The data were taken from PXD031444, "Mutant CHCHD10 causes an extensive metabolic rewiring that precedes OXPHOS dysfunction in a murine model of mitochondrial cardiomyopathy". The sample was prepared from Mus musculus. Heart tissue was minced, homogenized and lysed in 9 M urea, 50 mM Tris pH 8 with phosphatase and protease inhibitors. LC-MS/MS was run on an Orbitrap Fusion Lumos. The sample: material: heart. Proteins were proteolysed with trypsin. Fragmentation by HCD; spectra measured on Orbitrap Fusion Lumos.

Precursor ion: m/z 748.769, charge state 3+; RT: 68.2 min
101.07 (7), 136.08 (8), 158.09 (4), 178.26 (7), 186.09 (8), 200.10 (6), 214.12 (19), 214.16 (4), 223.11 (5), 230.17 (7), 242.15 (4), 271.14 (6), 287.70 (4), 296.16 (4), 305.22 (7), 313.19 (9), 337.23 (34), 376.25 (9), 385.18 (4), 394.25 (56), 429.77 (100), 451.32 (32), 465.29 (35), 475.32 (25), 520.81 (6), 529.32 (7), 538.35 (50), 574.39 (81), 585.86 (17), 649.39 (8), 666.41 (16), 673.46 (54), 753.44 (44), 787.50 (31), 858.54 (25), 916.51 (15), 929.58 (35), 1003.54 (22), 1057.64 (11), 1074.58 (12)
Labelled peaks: 574.39 is b3; 673.46 is b4; 538.35 is y2; 753.44 is y4; 929.58 is b7; 451.32 is y1; 787.50 is b5; 858.54 is b6; 475.32 is b2; 1003.54 is y6; 214.12 is VN internal; 666.41 is y3; 916.51 is y5; 1074.58 is y7; 1057.64 is b8; 376.25 is b1; 313.19 is VVN internal; 186.09 is NA internal; 649.39 is y3-NH3; 136.08 is imm. Y; 101.07 is imm. Q; 305.22 is tag ion; 200.10 is AQ internal; 271.14 is AAQ internal; 214.16 is QL-CO internal; 242.15 is QL internal; 385.18 is NAAQ internal; 158.09 is NA-CO internal
Top candidate: [TMTpro]-AVVVNAAQLASYSQSK[TMTpro] (prob. 99%)
Molecular formula: C87[13C]14H168N22[15N]4O30; Intensity explained: 66%; Cleavages seen: 15 of 15; Protein: Mitochondrial 2-oxoglutarate/malate carrier protein (Slc25a11, Q9CR62); Taxon: Mus musculus; Neutral mass: 2243.285 Da; Order not shown by the fragments: none